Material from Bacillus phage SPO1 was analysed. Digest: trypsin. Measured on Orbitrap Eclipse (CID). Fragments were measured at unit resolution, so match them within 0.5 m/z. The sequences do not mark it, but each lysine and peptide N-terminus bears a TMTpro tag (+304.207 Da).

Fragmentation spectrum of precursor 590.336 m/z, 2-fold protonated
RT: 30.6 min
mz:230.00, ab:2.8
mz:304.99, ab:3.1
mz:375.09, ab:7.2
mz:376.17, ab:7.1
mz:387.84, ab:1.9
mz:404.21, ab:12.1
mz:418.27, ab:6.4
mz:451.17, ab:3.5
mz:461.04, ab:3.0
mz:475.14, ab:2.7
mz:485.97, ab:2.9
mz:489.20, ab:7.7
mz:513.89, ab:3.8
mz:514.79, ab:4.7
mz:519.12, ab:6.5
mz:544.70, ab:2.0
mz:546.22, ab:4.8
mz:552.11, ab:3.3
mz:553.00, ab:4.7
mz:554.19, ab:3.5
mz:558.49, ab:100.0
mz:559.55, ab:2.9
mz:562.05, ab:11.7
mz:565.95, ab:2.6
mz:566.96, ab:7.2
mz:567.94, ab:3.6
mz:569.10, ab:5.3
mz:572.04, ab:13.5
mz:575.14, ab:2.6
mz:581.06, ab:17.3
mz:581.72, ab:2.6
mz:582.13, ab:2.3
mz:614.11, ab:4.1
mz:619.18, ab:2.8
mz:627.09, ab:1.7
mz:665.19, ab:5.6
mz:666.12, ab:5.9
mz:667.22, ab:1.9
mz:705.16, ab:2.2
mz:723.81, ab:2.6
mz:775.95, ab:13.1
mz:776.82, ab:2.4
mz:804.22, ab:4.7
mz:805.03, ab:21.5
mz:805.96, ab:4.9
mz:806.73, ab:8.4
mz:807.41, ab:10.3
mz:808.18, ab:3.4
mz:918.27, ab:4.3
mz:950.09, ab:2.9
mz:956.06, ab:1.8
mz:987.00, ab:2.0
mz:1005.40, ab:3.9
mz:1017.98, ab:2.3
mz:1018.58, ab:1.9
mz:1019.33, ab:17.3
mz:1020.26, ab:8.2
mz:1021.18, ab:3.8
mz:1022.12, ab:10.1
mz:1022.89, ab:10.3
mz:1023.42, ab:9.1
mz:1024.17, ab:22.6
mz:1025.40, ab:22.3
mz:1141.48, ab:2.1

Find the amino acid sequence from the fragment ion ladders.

The neutral mass of the precursor (m/z 590.336, 2+) is 1178.657 Da.

We read the y series from the C-terminus, starting from water plus a proton (19.018):
y? 375.09: +356.07 = a gap, left open
y? 705.16: +330.07 = a gap, left open
y? 775.95: +70.79 = A
From the final y ion to the whole peptide (MH+): 403.71 = V with the terminal +304.21

Series: b; read from: N-terminus; start: a proton (1.007):
b1 404.21: +403.20 = V with the terminal +304.21
b2 475.14: +70.93 = A
b3 562.05: +86.91 = S
b4 619.18: +57.13 = G
b? 805.03: +185.85 = tentatively W, or A + D, or E + G, or S + V, order unknown
b? 918.27: +113.24 = L/I
b? 1005.40: +87.13 = S
How far from the last b ion to MH+ minus water? 156.25 = R

These steps get as far as VASG{185.85}LSR, leaving the gaps open. L stands for leucine or isoleucine, which have the same mass.

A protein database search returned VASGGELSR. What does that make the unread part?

185.85 Da is GE, whose residues add up to 186.064.
The whole peptide comes to 1178.658 Da, against 1178.657 measured.

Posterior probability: 98%
Peak identities:
375.09: y3
404.21: b1
475.14: b2
485.97: y4-H2O
562.05: b3
581.06: precursor-H2O++
619.18: b4
705.16: y7
775.95: y8
776.82: y8 M+1
805.03: b6
805.96: b6 M+1
918.27: b7
1005.40: b8